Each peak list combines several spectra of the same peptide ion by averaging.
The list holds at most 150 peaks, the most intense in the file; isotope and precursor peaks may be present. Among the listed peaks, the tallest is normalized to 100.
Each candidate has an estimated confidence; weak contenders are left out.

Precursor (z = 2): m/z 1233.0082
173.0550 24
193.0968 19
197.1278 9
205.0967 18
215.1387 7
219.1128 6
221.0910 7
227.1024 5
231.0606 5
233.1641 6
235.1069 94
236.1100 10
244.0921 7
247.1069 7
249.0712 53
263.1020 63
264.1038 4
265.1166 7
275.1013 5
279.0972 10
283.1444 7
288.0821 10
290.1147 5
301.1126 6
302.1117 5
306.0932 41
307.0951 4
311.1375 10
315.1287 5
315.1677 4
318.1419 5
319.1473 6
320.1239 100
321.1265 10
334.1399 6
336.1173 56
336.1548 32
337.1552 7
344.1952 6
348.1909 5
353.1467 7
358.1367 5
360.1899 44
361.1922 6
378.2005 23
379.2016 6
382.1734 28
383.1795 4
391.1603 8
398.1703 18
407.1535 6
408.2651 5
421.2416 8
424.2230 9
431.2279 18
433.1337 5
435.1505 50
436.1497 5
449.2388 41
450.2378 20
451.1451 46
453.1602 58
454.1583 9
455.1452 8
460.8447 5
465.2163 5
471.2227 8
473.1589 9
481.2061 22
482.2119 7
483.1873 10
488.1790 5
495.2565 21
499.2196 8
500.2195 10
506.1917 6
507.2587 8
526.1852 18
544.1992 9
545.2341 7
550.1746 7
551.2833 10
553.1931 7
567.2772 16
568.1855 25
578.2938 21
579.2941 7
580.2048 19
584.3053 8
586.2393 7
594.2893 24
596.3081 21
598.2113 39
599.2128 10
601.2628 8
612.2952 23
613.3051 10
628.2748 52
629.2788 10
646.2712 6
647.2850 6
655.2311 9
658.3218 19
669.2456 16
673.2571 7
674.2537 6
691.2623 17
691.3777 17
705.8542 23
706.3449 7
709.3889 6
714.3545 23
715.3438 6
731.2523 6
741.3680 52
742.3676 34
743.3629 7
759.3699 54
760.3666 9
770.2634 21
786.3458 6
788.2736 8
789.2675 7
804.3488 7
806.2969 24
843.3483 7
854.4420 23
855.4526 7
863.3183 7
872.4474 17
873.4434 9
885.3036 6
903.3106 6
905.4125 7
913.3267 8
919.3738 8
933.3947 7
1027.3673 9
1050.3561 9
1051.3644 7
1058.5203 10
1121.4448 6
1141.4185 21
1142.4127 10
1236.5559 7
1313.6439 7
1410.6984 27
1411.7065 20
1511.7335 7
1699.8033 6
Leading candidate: LTYAYFIGGDAGDAFDGYDFGDD [99%]
Modified residues: none
Elemental formula: C113H145N23O40
Calculated mass: 2464.0019 Da
Cleavages seen: 14 of 22
Taxon: Mus musculus
Fragment annotation: 320.12 is internal FDG | 453.16 is y_4 | 336.12 is internal DGY | 759.37 is b_6 | 249.07 is y_2 | 741.37 is b_6-18 | 435.15 is y_4-18 | 451.15 is internal DGYD | 360.19 is b_3-18 | 449.24 is b_4 | 306.09 is y_3 | 742.37 is b_6-18 isotope | 336.15 is internal TYA | 382.17 is internal AYF | 568.19 is y_5 | 594.29 is b_5-18 | 854.44 is b_7-18 | 612.30 is b_5 | 378.20 is b_3 | 495.26 is internal AYFI | 770.26 is y_7-18 | 450.24 is b_4 isotope | 398.17 is internal YAY | 431.23 is b_4-18 | 872.45 is b_7 | 288.08 is y_3-18 | 483.19 is internal FDGY | 321.13 is internal FDG isotope | 613.31 is b_5 isotope | 873.44 is b_7 isotope | 1050.36 is y_9 | 197.13 is b_2-18 | 424.22 is internal YFI | 454.16 is y_4 isotope | 760.37 is b_6 isotope | 788.27 is y_7 | 421.24 is a_4 | 499.22 is internal TYAY | 584.31 is a_5 | 391.16 is internal GDAF | 550.17 is y_5-18 | 545.23 is internal YAYF | 215.14 is b_2 | 789.27 is y_7 isotope | 743.36 is b_6-18 2nd isotope | 244.09 is internal GDA | 1051.36 is y_9 isotope | 337.16 is internal TYA isotope | 855.45 is b_7-18 isotope | 361.19 is b_3-18 isotope | 301.11 is internal GGDA | 334.14 is internal DAF | 903.31 is y_8 | 731.25 is y_6 | 379.20 is b_3 isotope | 318.14 is internal TYA-18 | 231.06 is y_2-18 | 436.15 is y_4-18 isotope | 315.13 is internal AGDA | 383.18 is internal AYF isotope | 307.10 is y_3 isotope

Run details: Taxonomy: Mus musculus. For these spectra the fragmentation method was HCD.